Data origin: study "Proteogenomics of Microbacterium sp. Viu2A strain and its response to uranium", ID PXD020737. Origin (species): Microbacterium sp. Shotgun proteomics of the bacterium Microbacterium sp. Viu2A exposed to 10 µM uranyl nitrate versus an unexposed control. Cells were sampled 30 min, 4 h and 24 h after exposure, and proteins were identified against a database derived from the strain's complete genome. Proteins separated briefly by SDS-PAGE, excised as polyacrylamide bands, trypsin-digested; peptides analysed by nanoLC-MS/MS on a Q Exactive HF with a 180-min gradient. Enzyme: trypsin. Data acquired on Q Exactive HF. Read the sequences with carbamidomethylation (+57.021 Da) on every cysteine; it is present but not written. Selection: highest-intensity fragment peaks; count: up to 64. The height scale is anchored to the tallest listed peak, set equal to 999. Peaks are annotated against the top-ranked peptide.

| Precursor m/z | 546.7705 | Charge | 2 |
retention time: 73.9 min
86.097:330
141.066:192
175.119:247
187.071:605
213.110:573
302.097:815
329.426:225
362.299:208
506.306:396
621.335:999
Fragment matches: 175.119 is y1, 506.306 is y4, 621.335 is y5, 187.071 is b2, 302.097 is b3, 86.097 is imm. L/I
Possible sequences:
1. ADDAVDLFAR (99%)
Elemental formula: C47H73N13O17
Backbone bonds with an ion: 5 of 9